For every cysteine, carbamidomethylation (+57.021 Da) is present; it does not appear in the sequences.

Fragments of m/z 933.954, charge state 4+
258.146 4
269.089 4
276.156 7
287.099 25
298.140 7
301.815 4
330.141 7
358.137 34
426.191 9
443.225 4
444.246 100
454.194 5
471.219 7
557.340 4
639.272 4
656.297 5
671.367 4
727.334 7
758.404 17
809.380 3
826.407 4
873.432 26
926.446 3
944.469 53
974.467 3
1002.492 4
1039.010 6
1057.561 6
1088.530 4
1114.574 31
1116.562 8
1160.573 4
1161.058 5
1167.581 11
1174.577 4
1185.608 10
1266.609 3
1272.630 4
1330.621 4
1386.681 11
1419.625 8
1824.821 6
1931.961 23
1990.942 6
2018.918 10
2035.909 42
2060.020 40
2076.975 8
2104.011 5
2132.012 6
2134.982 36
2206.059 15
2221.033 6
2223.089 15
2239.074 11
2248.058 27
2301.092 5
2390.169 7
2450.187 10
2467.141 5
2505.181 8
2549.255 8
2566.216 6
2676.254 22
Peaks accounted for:
ion	m/z
y2-H2O	258.146
b3-H2O	269.089
y2	276.156
b3	287.099
int. PAE	298.140
a4	330.141
b4	358.137
a5	443.225
y4	444.246
b5-NH3	454.194
b5	471.219
y5	557.340
b7-NH3	639.272
b7	656.297
y6	671.367
b8	727.334
y7	758.404
b9-NH3	809.380
b9	826.407
y8	873.432
y9-H2O	926.446
y9	944.469
y19²⁺	974.467
y10	1057.561
y11	1114.574
b12	1167.581
y12	1185.608
y13	1272.630
y14	1386.681
b20	2035.909
b21	2134.982
y22-H2O	2221.033
y22	2239.074
b22	2248.058
y24-NH3	2450.187
y24	2467.141
y25-NH3	2549.255
y25	2566.216
b27	2676.254
Assignment: DGNAINAAVQNVVDLYGAPDVLVNSAGIADSNIPAEK and a calcium ion in place of two protons (+37.947 Da), position not fixed by the fragments
Match probability: 0.90
Next best: n/a
Source protein: D-arabinitol 2-dehydrogenase (SMACR_06320, A0A8S8ZYX7)
Residues: 177-213
Protein's organism: Sordaria macrospora
Observed mass: 3731.787 Da

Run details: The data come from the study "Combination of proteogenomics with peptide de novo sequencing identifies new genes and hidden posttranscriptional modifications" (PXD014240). The sample was sourced from Sordaria macrospora. Sample details: strain: R19027 (wild type); genotype: wild type; genome: PRJNA391581; material: mycelium; time: 7 days; medium: BMM liquid medium; method: trypsin digestion, pH 8. enzyme=trypsin.